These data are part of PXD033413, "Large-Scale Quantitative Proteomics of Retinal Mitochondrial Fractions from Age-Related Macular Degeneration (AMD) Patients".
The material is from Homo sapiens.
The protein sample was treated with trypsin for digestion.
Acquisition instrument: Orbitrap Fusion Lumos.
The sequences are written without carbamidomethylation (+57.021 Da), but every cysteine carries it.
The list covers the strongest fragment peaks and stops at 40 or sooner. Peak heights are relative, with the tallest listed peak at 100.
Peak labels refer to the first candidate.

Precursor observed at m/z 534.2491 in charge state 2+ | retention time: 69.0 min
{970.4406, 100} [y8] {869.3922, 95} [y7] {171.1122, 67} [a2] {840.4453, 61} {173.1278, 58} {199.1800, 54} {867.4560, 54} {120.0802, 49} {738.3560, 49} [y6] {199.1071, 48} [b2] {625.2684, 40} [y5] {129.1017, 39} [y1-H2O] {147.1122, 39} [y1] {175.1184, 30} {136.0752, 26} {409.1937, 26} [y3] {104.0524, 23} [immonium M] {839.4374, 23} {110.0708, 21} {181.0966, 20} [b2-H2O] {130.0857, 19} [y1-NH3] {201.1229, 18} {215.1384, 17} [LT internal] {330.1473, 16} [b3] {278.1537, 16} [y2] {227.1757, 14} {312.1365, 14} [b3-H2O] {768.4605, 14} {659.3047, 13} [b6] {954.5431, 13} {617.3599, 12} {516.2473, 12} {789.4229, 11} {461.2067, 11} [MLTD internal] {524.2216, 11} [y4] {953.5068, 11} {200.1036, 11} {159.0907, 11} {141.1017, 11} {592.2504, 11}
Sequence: PTMLTDMMK (very strong, 99%)
PTMs: none
Elemental formula: C44H78N10O14S3
Theoretical neutral mass: 1066.4861 Da
Share of listed intensity explained: 56%
Bond coverage: 8 of 8
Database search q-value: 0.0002
From protein: ER membrane protein complex subunit 3 (EMC3, Q9P0I2)
Location: 104-112
Peptide ends: one end was not made by the enzyme
Order not fixed by the main ion series: none